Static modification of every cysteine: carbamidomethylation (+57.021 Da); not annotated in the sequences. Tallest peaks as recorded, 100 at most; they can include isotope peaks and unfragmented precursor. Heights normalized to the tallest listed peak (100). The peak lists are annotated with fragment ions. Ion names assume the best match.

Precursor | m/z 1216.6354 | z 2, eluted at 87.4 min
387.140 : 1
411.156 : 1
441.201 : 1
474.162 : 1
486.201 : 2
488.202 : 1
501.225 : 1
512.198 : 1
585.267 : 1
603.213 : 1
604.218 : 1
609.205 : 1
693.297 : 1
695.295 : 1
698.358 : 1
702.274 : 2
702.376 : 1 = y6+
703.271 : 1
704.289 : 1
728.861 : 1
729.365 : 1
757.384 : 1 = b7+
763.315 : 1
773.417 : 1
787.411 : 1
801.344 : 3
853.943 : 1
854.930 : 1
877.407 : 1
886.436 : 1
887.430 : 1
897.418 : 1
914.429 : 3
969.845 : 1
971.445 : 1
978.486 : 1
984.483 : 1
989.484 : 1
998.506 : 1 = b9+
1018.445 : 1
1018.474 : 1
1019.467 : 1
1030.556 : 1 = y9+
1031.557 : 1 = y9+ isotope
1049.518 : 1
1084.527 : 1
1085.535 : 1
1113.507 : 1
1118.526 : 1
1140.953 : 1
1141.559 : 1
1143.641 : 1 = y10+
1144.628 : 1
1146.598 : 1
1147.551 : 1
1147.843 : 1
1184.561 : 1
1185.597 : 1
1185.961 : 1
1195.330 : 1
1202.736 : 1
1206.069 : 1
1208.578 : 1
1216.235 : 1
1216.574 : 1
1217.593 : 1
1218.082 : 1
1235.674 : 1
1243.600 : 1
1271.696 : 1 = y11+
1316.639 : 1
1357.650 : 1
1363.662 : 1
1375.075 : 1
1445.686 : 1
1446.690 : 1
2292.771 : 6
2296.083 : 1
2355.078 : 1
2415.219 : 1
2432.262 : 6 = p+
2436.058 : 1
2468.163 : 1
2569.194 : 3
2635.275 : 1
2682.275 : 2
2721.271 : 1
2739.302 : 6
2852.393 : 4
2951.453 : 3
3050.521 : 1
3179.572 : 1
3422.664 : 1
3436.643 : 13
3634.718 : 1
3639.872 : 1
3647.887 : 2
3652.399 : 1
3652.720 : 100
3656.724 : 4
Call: SILAQEDQIYQLQSILQANEK (0.60); else something else (0.40)
Observed mass: 2431.256 Da

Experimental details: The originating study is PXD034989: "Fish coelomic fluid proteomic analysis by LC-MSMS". Digest: trypsin. The instrument was timsTOF Pro.